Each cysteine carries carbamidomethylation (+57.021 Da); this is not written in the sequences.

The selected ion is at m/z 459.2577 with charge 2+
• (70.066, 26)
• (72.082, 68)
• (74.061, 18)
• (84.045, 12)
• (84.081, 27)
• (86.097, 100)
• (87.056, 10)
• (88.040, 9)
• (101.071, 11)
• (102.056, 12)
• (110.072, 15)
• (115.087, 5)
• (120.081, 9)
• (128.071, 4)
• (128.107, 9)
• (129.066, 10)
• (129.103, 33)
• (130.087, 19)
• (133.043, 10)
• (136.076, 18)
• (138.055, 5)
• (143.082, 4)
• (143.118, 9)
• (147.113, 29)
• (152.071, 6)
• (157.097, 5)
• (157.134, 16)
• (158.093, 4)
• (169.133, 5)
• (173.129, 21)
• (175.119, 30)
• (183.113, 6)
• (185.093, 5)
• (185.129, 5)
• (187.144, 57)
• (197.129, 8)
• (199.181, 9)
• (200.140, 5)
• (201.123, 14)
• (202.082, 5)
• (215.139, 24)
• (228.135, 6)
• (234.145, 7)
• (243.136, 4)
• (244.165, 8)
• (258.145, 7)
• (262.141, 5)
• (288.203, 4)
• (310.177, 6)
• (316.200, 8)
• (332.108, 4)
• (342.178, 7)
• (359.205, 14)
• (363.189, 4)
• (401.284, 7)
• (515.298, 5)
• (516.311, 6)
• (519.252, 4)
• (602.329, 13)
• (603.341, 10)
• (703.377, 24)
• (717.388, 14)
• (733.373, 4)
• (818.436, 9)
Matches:
* VTNSDIIR (confidence 99%)
Molecular formula: C38H68N12O14
Matched intensity: 39%
Cleavages seen: 7 of 7
Species: Caenorhabditis elegans
Assigned peaks:
72.082  imm(V)
74.061  imm(T)
86.097  imm(L/I)
87.056  imm(N)
88.040  imm(D)
158.093  y1-17
173.129  a2
175.119  y1
183.113  b2-18
201.123  b2
288.203  y2
359.205  y6^2
401.284  y3
516.311  y4
603.341  y5
717.388  y6
818.436  y7

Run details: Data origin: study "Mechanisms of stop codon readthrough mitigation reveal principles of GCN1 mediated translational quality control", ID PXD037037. The study covers Caenorhabditis elegans and Homo sapiens. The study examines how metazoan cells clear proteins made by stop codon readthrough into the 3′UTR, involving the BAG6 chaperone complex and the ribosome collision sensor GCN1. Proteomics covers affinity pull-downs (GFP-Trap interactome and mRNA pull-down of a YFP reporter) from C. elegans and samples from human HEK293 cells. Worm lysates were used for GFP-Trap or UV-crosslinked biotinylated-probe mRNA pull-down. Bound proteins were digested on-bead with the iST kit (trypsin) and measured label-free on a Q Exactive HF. The sample was digested using trypsin. Fragment spectra were generated by HCD and measured on Q Exactive HF.